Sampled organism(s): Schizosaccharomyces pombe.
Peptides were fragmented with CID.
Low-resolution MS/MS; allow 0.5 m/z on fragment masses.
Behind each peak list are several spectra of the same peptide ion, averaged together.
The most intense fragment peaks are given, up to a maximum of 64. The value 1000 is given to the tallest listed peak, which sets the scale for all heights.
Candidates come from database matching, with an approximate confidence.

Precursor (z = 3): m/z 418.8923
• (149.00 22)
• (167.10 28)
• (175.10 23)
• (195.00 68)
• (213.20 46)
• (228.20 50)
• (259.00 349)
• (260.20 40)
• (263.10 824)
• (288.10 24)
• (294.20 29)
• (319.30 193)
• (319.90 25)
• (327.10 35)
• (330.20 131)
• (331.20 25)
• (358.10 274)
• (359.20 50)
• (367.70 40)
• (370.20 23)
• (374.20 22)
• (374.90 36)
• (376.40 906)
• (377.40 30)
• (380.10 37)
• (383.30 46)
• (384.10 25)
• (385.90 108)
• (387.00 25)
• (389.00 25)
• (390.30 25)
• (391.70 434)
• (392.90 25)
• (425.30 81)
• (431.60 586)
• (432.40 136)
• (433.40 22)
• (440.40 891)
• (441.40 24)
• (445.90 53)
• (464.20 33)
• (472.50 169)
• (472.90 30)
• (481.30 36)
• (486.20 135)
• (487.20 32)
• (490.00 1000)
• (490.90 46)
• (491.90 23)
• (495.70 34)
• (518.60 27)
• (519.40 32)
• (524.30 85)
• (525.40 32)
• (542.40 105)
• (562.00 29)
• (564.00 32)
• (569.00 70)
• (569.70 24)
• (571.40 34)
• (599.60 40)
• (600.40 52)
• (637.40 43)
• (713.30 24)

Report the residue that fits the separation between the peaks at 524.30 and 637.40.
The match is leucine or isoleucine (L/I): gap 113.10, residue mass 113.08.

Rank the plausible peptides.
EM[Oxidation]VQNLVHLR
Match confidence: 99%

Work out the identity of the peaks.
y1 175.10
y5++ 319.30
b3-H2O 358.10
b3-H2O 13C 359.20
y6++ 376.40
y3 425.30
y7++ 440.40
b4-H2O 486.20
y8++ 490.00
y4 524.30
y4 13C 525.40
y5 637.40

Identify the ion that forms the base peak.
m/z 490.00 is labelled y8++, which refers to the last 8 residues (VQNLVHLR), charge 2+.

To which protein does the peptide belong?
Glucose-6-phosphate 1-dehydrogenase (zwf1, O00091), residues 190 to 199.